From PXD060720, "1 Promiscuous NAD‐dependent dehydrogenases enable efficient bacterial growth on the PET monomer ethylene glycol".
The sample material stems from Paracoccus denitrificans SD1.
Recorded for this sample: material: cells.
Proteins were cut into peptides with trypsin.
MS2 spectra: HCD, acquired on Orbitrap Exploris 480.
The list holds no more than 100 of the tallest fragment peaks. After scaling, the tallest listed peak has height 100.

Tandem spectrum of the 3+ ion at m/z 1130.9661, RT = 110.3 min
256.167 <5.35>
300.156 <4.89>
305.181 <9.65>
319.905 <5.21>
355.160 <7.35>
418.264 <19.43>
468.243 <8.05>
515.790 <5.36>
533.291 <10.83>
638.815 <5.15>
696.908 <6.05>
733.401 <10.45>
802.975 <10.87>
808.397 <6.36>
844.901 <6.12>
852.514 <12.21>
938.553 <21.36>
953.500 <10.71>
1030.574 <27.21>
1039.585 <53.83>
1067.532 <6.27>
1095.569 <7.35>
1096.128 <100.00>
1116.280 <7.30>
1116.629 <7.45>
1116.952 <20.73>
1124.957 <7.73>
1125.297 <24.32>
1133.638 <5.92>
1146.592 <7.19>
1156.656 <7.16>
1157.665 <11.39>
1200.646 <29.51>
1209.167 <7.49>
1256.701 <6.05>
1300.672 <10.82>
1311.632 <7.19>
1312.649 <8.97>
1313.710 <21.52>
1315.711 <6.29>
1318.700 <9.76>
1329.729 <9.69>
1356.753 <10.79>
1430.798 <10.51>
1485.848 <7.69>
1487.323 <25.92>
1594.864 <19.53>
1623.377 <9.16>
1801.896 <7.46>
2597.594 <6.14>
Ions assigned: 305.18 y3 +TGK | 418.26 y4 +L | 533.29 y5 +D | 733.40 y7 +TV | 1200.65 y11 | 1313.71 y12 +I | 696.91 b13 2+ | 802.98 b15 2+ +LV | 852.51 b16 2+ +V | 938.55 b18 2+ +TA | 1039.59 b20 2+ +SD | 1096.13 b21 2+ +I | 1209.17 b23 2+ +PE | 1329.73 b25 2+ +QI | 1487.32 b28 2+ +TVD | 1030.57 b20-H2O 2+ | 1124.96 p-H2O 3+ | 1125.30 p-NH3 3+ | 355.16 internal-PEQ | 468.24 internal-IPEQ
Proposed sequence: RGGTLVVVRPEVELVVTASDIPEQITVDLTGK
P(correct): 0.90
PTMs: none | Molecular formula: C149H256N40O49 | Mass error: -0.2 ppm | Matched intensity: 63% | Cleavages seen: 11 of 31 | From protein: Large ribosomal subunit protein bL25 (rplY, A1B9E9) | Protein's organism: Paracoccus denitrificans | Neutral mass: 3389.876 Da | Residues whose order the peaks leave open: R1-E13, L14-V15, T17-A18, S19-D20, P22-E23, Q24-I25, T26-V27, T30-K32